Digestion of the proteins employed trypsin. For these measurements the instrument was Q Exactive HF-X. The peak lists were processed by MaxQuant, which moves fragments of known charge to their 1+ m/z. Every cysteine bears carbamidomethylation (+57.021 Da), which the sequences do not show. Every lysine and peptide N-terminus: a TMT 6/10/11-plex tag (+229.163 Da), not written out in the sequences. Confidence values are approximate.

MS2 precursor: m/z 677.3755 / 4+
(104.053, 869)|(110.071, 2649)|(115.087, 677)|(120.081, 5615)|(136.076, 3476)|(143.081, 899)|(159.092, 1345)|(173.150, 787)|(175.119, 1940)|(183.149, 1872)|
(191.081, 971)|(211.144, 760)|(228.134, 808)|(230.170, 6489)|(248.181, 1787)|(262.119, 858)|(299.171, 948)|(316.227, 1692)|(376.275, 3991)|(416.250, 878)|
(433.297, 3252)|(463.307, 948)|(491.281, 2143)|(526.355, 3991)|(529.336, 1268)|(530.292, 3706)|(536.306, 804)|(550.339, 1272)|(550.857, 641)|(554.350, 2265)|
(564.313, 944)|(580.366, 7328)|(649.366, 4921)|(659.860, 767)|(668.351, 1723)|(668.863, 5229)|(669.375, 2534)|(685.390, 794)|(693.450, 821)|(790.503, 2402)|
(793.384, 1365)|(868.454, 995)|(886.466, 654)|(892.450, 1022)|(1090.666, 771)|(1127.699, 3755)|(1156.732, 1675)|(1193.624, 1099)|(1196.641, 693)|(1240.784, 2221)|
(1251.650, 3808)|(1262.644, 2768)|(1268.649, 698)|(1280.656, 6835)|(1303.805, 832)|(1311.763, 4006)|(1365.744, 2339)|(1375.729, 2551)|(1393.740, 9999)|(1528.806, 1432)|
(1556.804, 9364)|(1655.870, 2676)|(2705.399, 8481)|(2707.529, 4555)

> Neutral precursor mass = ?
2705.473 Da, obtained as 4 × (m/z − 1.00728).

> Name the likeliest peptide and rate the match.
{"DKESGMSSLYVFNPIFGK": "99%"}

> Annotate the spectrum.
1393.74 [b9], 1556.80 [b10], 580.37 [y3], 1280.66 [b8], 230.17 [cleaved tag], 120.08 [imm. F], 376.28 [y1], 136.08 [imm. Y], 433.30 [y2], 1262.64 [b8-H2O], 1655.87 [b11], 1375.73 [b9-H2O], 790.50 [y5], 1365.74 [a9], 1528.81 [a10], 1193.62 [b7], 416.25 [b3 2+], 104.05 [imm. M], 693.45 [y4], 886.47 [y14-NH3 2+]

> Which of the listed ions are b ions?
b3, b7, b8, b9, b10 and b11.

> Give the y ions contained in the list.
y1, y2, y3, y4 and y5.

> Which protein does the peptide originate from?
ER membrane protein complex subunit 1 (EMC1, Q8N766), residues 593 to 610.

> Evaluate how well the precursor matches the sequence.
The theoretical value, m/z 677.3750, yields a relative error of +0.8 ppm.